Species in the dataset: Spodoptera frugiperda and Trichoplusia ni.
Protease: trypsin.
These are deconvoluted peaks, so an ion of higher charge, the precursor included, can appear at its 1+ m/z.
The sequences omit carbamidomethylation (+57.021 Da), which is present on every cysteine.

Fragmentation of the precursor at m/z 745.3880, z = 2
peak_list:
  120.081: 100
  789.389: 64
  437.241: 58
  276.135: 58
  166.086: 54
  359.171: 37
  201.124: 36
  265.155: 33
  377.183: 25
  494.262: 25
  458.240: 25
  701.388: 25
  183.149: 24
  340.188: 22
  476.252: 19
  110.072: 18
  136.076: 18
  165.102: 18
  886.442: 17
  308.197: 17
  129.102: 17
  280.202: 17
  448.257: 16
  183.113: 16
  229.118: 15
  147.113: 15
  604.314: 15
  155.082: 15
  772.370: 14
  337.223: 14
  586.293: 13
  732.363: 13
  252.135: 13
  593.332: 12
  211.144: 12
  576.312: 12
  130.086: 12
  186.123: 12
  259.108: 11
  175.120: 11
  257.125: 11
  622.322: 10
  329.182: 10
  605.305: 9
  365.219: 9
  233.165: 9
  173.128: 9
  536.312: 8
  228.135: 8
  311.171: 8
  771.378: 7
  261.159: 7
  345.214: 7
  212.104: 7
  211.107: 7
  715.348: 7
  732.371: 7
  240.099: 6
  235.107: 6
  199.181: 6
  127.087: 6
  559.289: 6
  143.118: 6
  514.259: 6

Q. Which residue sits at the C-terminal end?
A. That is phenylalanine (F).

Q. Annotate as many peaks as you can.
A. 166.086 -> y1, 265.155 -> y2, 701.388 -> y6, 276.135 -> b2, 377.183 -> b3, 476.252 -> b4, 604.314 -> b5, 732.371 -> b6, 789.389 -> b7, 886.442 -> b8, 259.108 -> b2-NH3, 359.171 -> b3-H2O, 458.240 -> b4-H2O, 586.293 -> b5-H2O, 715.348 -> b6-NH3, 771.378 -> b7-H2O, 772.370 -> b7-NH3, 448.257 -> a4, 576.312 -> a5, 127.087 -> internal GP-CO, 155.082 -> internal GP, 173.128 -> internal TV-CO, 183.113 -> internal TV-H2O, 183.149 -> internal PI-CO, 201.124 -> internal TV, 211.107 -> internal EV-H2O, 211.144 -> internal PI, 228.135 -> internal VQ, 229.118 -> internal EV, 252.135 -> internal GPP, 257.125 -> internal QQ, 308.197 -> internal PPI, 311.171 -> internal QTV-H2O, 329.182 -> internal QTV, 340.188 -> internal PIE, 365.219 -> internal GPPI, 437.241 -> internal PPIE, 536.312 -> internal PPIEV, 120.081 -> F immonium

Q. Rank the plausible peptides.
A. FQTVQQGPPIEVF - 99%

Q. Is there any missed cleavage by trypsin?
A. It has none.

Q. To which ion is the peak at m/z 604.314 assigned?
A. The signal at m/z 604.314 is annotated b5: the first 5 residues (FQTVQ), charge 1+.

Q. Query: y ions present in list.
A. y1, y2 and y6.